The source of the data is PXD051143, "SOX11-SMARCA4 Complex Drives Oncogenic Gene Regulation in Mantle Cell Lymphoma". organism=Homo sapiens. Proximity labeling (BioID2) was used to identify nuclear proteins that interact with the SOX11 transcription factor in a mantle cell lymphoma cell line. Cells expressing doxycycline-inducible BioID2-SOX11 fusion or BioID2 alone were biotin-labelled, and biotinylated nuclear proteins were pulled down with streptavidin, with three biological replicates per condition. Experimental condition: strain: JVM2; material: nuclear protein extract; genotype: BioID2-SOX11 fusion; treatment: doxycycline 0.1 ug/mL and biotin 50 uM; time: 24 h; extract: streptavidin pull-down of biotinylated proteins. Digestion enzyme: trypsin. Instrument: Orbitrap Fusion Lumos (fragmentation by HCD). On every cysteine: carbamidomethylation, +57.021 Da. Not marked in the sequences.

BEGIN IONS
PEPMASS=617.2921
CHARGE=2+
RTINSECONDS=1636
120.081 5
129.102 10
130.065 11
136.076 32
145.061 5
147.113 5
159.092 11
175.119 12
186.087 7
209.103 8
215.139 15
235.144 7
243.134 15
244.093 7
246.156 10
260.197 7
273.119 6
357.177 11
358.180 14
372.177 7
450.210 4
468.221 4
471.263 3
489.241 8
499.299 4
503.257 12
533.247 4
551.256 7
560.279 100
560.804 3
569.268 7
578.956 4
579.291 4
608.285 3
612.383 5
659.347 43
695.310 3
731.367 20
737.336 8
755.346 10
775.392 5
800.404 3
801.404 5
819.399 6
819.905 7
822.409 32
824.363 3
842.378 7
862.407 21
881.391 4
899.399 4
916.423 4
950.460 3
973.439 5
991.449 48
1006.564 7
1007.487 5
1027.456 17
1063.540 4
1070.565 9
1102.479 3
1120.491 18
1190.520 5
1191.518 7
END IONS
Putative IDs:
#1 IEEMLENAER - 99%
Modifications: none; Bonds covered: 6 of 9; Organism: Homo sapiens; Order not fixed by the main ion series: L5-E6, N7-E9
Interpreted peaks:
* 175.119 = y1+
* 489.241 = y4+
* 731.367 = y6+
* 862.407 = y7+
* 991.449 = y8+
* 1120.491 = y9+
* 243.134 = b2+
* 372.177 = b3+
* 973.439 = y8-H2O+
* 1102.479 = y9-H2O+
* 215.139 = a2+
* 608.285 = precursor-H2O++
* 357.177 = int(LEN)